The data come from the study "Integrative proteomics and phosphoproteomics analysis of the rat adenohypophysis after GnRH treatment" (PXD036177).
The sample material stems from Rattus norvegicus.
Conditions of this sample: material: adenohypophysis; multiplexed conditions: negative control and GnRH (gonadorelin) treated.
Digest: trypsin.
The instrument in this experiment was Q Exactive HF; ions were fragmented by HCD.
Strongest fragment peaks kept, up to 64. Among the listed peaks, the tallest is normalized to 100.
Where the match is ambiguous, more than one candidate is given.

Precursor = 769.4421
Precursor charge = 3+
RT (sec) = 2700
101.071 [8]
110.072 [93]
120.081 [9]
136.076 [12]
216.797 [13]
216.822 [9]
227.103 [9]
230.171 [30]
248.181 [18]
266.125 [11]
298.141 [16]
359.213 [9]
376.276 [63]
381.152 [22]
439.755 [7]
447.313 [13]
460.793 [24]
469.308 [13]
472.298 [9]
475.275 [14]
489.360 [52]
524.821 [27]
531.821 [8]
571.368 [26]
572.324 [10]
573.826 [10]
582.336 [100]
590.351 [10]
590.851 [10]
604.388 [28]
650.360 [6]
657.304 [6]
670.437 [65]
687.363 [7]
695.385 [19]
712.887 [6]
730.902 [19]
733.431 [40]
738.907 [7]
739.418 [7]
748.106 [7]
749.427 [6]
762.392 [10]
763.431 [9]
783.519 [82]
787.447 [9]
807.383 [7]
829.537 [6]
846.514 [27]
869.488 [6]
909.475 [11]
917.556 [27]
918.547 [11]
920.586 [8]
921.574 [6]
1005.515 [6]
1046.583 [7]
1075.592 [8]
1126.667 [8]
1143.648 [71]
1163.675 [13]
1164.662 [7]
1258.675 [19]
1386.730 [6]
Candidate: (+229.16)-EIVVIHQDPEALEDIK(+229.16) (confidence 99%)
Mods: a TMT 6/10/11-plex tag on the N-terminus and a TMT 6/10/11-plex tag on K16
Formula: C98[13C]8H174N22[15N]2O32
Precursor error: +4.7 ppm
Matched intensity: 78%
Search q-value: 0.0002
Protein's organism: Rattus norvegicus
Measured neutral mass: 2305.304 Da
Stretches of unproven order: P9-E10
Ion assignments: 376.276: y1 +K(+229.16), 489.360: y2 +I, 604.388: y3 +D, 733.431: y4 +E, 846.514: y5 +L, 917.556: y6 +A, 1143.648: y8 +PE, 572.324: y8²⁺, 1258.675: y9 +D, 1386.730: y10 +Q, 359.213: b1 +(+229.16)-E, 472.298: b2 +I, 571.368: b3 +V, 670.437: b4 +V, 783.519: b5 +I, 920.586: b6 +H, 460.793: b6²⁺, 524.821: b7²⁺ +Q, 1163.675: b8 +D, 582.336: b8²⁺, 695.385: b10²⁺ +PE, 730.902: b11²⁺ +A, 787.447: b12²⁺ +L, 909.475: b14²⁺ +ED, 573.826: b8-NH3²⁺, 763.431: precursor-H2O³⁺, 227.103: PE internal, 266.125: HQ internal, 298.141: PEA internal, 381.152: HQD internal, 101.071: imm(Q), 110.072: imm(H), 230.171: intact tag